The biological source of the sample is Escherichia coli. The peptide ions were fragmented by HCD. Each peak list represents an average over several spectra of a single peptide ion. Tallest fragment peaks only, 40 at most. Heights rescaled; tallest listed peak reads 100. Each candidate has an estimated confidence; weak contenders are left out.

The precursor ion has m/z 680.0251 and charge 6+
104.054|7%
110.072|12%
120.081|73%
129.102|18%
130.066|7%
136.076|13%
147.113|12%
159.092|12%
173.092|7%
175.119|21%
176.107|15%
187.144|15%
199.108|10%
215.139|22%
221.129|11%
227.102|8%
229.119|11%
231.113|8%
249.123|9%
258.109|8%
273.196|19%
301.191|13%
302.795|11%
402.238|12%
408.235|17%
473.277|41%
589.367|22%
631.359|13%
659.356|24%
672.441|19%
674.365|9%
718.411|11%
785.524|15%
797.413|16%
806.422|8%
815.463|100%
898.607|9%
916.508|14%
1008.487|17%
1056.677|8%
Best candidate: LPFPC(+57.02)STPWFN(+0.98)RM(+15.99)GSN(+0.98)KQEAAIIGGGIASALLSLALLR 60%; or something unlisted 40%
Peak labels:
  120.08 Imm-F
  175.12 y1
  672.44 y6
  785.52 y7
  159.09 Imm-W
  898.61 y8
  1056.68 y10
  104.05 Imm-M